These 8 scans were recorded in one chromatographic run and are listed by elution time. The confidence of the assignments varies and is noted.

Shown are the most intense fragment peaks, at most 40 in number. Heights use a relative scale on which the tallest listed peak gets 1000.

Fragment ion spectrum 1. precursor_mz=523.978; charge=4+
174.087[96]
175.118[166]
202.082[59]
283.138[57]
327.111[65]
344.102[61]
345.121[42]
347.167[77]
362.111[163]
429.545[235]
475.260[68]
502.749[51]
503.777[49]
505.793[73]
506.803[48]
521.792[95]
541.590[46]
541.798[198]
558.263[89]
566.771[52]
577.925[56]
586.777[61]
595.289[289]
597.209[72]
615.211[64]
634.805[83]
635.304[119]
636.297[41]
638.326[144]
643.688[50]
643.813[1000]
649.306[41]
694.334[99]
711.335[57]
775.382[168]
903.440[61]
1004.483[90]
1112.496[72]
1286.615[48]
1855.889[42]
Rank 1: NSC(cam)PSC(cam)TPGQTQHYKGDR, 99%
Ions assigned: 175.12 y1, 347.17 y3, 174.09 y3++, 475.26 y4, 638.33 y5, 775.38 y6, 903.44 y7, 1004.48 y8, 502.75 y8++, 566.77 y9++, 595.29 y10++, 1286.62 y11, 643.81 y11++, 429.55 y11+++, 694.33 y12++, 577.93 y15+++, 202.08 b2, 362.11 b3, 558.26 y9-NH3++, 586.78 y10-NH3++, 634.81 y11-H2O++, 635.30 y11-NH3++, 344.10 b3-H2O, 283.14 int. PGQ, 327.11 int. SC(cam)P-H2O, 345.12 int. SC(cam)P, 649.31 int. PGQTQH

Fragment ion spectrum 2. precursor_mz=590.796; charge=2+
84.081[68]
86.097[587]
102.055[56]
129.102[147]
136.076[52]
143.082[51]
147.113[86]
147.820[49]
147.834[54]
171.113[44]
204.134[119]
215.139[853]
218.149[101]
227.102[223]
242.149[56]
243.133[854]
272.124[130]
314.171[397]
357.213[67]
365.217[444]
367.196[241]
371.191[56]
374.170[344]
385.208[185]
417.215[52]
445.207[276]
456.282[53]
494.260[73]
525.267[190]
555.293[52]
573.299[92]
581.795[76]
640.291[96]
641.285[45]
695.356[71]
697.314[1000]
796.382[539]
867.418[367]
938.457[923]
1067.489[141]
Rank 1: LEAGDTKPEAK, carrying a sodium ion in place of a proton (+21.982 Da) at an undetermined site, 90%
Ions assigned: 147.11 y1, 218.15 y2, 867.42 y8, 938.46 y9, 1067.49 y10, 243.13 b2, 314.17 b3, 371.19 b4, 129.10 y1-H2O, 215.14 a2, 581.80 p-H2O++, 84.08 imm(K-NH3), 86.10 imm(L/I), 102.06 imm(E)

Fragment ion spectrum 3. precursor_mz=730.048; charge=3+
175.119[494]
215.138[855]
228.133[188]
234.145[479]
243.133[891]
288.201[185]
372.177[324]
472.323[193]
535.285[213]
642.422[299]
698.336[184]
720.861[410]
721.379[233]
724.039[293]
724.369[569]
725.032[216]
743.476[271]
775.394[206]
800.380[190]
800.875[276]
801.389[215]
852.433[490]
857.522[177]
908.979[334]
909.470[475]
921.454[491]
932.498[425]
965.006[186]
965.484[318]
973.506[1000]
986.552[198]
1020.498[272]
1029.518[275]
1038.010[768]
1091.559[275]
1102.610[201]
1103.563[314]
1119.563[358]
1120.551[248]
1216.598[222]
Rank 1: none found

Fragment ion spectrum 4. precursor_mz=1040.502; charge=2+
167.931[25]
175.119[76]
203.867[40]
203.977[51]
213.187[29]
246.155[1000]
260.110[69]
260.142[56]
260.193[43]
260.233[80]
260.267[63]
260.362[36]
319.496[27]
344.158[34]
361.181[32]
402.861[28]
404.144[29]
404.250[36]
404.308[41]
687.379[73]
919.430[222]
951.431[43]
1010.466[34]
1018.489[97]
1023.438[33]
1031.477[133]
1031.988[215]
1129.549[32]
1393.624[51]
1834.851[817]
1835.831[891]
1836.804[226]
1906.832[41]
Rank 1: LEAAVTQSEQQGEAALADAR and a sodium ion in place of a proton (+21.982 Da), position not fixed by the fragments, 35% or another sequence or form, 65%
Ions assigned: 175.12 y1, 246.16 y2, 361.18 y3, 687.38 y7, 1129.55 y11, 951.43 b9, 1393.62 b13, 1834.85 b18, 344.16 y3-NH3, 1031.48 p-H2O++, 1031.99 p-NH3++

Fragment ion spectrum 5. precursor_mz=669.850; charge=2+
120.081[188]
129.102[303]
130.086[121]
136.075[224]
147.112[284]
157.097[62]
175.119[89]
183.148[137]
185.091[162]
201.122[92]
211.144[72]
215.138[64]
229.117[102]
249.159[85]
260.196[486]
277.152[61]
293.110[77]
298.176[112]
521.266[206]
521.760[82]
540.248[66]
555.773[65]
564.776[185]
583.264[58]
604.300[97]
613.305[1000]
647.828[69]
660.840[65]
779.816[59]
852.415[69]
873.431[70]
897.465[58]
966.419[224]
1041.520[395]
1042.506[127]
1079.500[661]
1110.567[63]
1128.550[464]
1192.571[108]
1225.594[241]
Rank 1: IPSPTLFGEDIK and a sodium ion in place of a proton (+21.982 Da), position not fixed by the fragments, 90%
Ions assigned: 147.11 y1, 260.20 y2, 583.26 y5, 1041.52 y9, 521.27 y9++, 1128.55 y10, 564.78 y10++, 1225.59 y11, 613.31 y11++, 211.14 b2, 298.18 b3, 1079.50 b10, 1192.57 b11, 129.10 y1-H2O, 130.09 y1-NH3, 555.77 y10-H2O++, 604.30 y11-H2O++, 183.15 a2, 660.84 p-H2O++, 157.10 int. PS-CO, 185.09 int. PS, 201.12 int. DI-CO, 215.14 int. TL, 229.12 int. DI, 120.08 imm(F)

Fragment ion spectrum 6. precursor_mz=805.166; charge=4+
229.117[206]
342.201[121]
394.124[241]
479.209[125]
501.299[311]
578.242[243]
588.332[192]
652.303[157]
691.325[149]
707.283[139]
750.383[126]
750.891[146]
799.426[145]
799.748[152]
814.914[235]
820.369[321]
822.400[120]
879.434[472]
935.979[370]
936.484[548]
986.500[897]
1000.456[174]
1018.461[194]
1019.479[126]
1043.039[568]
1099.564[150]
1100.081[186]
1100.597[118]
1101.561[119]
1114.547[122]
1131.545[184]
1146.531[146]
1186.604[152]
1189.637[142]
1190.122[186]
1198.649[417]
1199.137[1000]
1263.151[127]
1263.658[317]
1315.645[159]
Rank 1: IAYDDIEPTIITIEEALEHNSFLSPEKK via the M+2 peak, 99%
Ions assigned: 501.30 y4, 588.33 y5, 1186.60 y10, 1315.65 y11, 750.38 y13++, 814.91 y14++, 879.43 y15++, 935.98 y16++, 986.50 y17++, 1043.04 y18++, 1099.56 y19++, 1198.65 y21++, 799.43 y21+++, 1263.15 y22++, 578.24 b5, 691.33 b6, 820.37 b7, 1018.46 b9, 1131.55 b10, 342.20 y6-H2O++, 1189.64 y21-H2O++, 1190.12 y21-NH3++, 1000.46 b9-H2O, 229.12 int. DI, 394.12 int. YDD, 750.89 y13++ isotope, 936.48 y16++ isotope, 1263.66 y22++ isotope

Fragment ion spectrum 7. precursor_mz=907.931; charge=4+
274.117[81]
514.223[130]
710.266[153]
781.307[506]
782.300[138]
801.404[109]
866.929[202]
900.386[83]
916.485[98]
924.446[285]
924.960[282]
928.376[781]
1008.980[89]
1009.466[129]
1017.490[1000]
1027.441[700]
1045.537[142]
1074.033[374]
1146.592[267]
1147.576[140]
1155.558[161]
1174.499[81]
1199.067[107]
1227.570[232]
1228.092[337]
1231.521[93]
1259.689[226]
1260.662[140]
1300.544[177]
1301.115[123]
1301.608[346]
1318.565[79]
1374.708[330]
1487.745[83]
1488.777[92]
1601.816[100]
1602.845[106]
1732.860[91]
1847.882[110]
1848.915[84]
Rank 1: ADHGDDVAFVFGSYLWDMNLDLTEEEELLKR via the M+1 peak, 99%
Ions assigned: 916.49 y7, 1045.54 y8, 1146.59 y9, 1259.69 y10, 1374.71 y11, 1601.82 y13, 801.40 y13++, 1732.86 y14, 866.93 y14++, 1847.88 y15, 924.45 y15++, 1017.49 y16++, 1074.03 y17++, 1155.56 y18++, 1199.07 y19++, 1227.57 y20++, 1301.12 y21++, 710.27 b7, 781.31 b8, 928.38 b9, 1027.44 b10, 514.22 b10++, 1174.50 b11, 1231.52 b12, 1318.57 b13, 1008.98 y16-NH3++, 1300.54 b13-H2O, 1301.61 y21++ isotope

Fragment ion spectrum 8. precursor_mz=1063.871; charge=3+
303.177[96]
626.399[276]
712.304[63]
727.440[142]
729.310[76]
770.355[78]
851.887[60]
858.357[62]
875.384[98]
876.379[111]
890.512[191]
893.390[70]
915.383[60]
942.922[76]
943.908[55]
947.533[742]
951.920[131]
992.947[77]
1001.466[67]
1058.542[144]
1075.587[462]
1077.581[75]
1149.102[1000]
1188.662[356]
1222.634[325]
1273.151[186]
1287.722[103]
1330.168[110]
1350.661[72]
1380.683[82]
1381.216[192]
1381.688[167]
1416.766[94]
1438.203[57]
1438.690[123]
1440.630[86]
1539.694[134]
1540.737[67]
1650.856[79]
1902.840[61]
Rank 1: unassigned

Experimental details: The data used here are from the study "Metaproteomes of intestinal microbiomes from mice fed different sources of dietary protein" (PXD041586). Recorded for this sample: strain: C57BL/6J; material: feces; treatment: 20% casein protein diet. Cleavage enzyme: trypsin. The measurements used Q Exactive HF as the mass spectrometer and HCD for fragmentation.